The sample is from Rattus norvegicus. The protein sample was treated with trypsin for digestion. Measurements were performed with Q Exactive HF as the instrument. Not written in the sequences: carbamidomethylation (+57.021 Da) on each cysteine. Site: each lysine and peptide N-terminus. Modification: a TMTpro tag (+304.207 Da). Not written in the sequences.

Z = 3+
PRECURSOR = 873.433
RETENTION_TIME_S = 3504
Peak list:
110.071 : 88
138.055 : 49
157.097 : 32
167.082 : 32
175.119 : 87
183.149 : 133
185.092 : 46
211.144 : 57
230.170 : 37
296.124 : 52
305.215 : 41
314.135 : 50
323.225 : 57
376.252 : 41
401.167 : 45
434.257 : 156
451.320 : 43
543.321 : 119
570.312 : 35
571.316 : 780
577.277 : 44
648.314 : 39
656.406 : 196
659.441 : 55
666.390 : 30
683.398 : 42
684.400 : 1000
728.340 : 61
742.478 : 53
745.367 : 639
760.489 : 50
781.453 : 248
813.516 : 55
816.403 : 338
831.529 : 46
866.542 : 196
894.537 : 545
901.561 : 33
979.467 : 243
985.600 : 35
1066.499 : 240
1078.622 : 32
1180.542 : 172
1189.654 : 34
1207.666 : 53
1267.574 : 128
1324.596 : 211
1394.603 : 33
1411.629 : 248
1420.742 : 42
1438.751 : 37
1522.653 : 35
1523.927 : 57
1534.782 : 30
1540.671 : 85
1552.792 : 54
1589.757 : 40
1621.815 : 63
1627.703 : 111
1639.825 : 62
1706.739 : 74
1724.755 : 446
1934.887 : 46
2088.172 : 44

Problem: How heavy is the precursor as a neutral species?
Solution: Mass (neutral) 2617.277 Da, computed as (m/z − 1.00728) × 3.

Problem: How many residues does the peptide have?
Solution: A total of 21 residues.

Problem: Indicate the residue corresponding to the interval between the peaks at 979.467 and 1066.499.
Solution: Delta = 87.032; match: serine (S) (residue mass 87.032).

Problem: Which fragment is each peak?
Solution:
immonium H	110.07
internal PS-CO	157.10
internal PS-H2O	167.08
y1	175.12
internal LP-CO	183.15
internal PS	185.09
internal LP	211.14
internal PSE-H2O	296.12
whole tag	305.22
internal PSE	314.14
internal PSES	401.17
b1	434.26
a2	543.32
b2	571.32
y4	577.28
y5	648.31
a3	656.41
b3-H2O	666.39
b3	684.40
y6-NH3	728.34
y6	745.37
b4	781.45
y7	816.40
a5	866.54
b5	894.54
y8	979.47
y9	1066.50
b7	1078.62
y10	1180.54
b8-H2O	1189.65
b8	1207.67
y11	1267.57
y12	1324.60
y13-NH3	1394.60
y13	1411.63
b11-H2O	1420.74
b11	1438.75
y14-H2O	1522.65
b12-H2O	1534.78
y14	1540.67
b12	1552.79
b13-H2O	1621.82
y15	1627.70
b13	1639.83
y16-H2O	1706.74
y16	1724.76
y18	1934.89

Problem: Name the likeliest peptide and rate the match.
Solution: EHLPLPSESGSNSYAPACLER
Probability correct: 0.99

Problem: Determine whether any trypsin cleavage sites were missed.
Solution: No.

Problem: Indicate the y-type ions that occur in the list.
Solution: y1, y4, y5, y6, y7, y8, y9, y10, y11, y12, y13, y14, y15, y16 and y18.

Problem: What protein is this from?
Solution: 5-hydroxytryptamine receptor 1A (Htr1a, P19327), residues 303 to 323.